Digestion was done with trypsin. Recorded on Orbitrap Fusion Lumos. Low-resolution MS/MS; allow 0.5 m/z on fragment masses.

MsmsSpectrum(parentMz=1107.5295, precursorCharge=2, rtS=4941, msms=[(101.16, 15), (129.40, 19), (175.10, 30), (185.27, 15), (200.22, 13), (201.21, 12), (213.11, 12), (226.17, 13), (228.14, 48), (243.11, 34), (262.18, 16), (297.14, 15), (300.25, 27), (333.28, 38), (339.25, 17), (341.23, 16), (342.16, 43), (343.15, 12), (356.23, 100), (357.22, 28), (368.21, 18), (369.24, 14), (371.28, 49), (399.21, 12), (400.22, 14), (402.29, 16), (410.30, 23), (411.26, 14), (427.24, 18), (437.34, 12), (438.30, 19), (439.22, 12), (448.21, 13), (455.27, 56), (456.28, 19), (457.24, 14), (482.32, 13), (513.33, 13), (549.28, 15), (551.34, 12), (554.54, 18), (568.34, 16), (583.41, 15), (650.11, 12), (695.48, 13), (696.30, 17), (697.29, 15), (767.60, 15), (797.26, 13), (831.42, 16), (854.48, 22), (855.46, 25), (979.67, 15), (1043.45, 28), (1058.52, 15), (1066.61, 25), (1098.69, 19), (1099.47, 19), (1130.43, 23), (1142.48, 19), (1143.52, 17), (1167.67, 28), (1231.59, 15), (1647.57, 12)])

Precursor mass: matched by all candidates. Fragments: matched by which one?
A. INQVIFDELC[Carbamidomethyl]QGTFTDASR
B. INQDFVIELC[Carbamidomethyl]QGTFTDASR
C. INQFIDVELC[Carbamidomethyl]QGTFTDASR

Option A. Matched b and y ions stand at 13 for A, 11 for B and 11 for C.

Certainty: 0.99
Peak annotations: 175.10 = y1, 200.22 = a2, 228.14 = b2, 262.18 = y2, 333.28 = y3, 339.25 = b3-NH3, 356.23 = b3, 357.22 = b3 isotope, 427.24 = a4, 437.34 = b4-H2O, 438.30 = b4-NH3, 448.21 = y4, 455.27 = b4, 456.28 = b4 isotope, 549.28 = y5, 551.34 = b5-NH3, 568.34 = b5, 696.30 = y6, 797.26 = y7, 854.48 = y8, 1098.69 = parent-H2O++, 1142.48 = y10, 1143.52 = y10 isotope